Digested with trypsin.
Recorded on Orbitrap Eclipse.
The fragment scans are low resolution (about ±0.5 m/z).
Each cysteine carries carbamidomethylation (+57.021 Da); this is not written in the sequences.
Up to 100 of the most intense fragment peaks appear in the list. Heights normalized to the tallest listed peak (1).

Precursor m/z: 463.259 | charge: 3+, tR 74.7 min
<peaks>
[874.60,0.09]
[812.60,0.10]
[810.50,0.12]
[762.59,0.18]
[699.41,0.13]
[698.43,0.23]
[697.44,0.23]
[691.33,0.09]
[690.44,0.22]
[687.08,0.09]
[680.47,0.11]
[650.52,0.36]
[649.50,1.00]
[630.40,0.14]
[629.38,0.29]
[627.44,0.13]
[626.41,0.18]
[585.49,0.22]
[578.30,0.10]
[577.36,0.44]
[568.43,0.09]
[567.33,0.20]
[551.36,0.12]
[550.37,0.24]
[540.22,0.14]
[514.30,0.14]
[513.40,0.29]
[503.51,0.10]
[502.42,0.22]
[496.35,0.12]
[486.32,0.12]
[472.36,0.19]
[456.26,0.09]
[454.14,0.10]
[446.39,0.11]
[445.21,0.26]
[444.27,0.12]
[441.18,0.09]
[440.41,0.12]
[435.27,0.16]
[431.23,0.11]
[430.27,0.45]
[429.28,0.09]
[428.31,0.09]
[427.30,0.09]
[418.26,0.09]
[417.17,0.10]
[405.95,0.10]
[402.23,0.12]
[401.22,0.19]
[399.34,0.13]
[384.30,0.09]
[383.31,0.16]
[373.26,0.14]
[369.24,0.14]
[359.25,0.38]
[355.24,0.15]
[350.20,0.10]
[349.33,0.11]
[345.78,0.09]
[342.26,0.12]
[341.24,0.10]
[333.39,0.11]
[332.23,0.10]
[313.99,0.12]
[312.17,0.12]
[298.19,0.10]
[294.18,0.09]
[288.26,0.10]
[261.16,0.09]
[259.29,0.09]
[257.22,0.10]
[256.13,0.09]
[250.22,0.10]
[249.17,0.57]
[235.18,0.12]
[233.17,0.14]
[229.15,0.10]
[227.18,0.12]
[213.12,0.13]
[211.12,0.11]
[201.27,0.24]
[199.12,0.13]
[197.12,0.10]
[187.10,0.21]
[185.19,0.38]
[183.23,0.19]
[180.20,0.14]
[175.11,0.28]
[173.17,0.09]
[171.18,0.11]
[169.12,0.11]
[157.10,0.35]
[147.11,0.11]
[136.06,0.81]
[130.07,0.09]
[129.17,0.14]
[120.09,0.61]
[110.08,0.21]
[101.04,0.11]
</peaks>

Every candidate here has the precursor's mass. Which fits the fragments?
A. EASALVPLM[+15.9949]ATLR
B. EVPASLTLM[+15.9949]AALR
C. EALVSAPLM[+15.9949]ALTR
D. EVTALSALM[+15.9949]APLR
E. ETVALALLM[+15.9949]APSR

Final answer: E, ETVALALLM[+15.9949]APSR.

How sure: 0.99
Identified fragments: 175.11 is y1 +R | 359.25 is y3 +PS | 430.27 is y4 +A | 577.36 is y5 +M[+15.9949] | 690.44 is y6 +L | 345.78 is y6++ | 874.60 is y8 +AL | 401.22 is b4 | 698.43 is b7 +LAL | 157.10 is y1-H2O | 342.26 is y3-NH3 | 213.12 is b2-H2O | 312.17 is b3-H2O | 496.35 is b5-H2O | 431.23 is y4 isotope | 578.30 is y5 isotope | 691.33 is y6 isotope | 699.41 is b7 isotope